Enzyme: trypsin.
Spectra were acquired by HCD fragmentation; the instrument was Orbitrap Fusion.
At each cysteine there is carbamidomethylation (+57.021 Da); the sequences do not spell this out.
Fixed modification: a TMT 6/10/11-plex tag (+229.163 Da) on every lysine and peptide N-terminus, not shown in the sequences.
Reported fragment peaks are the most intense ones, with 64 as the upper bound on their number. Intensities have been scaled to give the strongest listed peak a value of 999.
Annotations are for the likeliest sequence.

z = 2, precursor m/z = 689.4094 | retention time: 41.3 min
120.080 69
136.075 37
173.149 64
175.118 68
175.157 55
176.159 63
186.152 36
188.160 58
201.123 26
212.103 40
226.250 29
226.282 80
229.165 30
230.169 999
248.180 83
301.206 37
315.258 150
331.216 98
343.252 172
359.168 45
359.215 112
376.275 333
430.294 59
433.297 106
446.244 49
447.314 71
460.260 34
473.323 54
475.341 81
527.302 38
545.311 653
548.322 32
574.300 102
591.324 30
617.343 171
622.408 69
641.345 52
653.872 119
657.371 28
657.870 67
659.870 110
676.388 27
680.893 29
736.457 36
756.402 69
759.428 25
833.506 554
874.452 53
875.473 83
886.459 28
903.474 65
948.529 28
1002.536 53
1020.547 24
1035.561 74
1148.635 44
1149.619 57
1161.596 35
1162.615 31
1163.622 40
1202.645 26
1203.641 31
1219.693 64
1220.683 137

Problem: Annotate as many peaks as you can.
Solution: 376.275 is y1; 475.341 is y2; 622.408 is y3; 736.457 is y4; 833.506 is y5; 948.529 is y6; 1035.561 is y7; 343.252 is b1; 545.311 is b3; 756.402 is b5; 903.474 is b6; 1002.536 is b7; 527.302 is b3-H2O; 886.459 is b6-NH3; 315.258 is a1; 875.473 is a6; 680.893 is precursor-NH3++; 212.103 is int. PN; 359.168 is int. PNF; 120.080 is F immonium; 230.169 is whole tag

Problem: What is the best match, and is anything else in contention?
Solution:
1) ISDPNFVK (99%)

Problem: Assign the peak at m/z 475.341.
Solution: Ion: y2. m/z: 475.341. Corresponds to the last 2 residues (VK), charge 1+.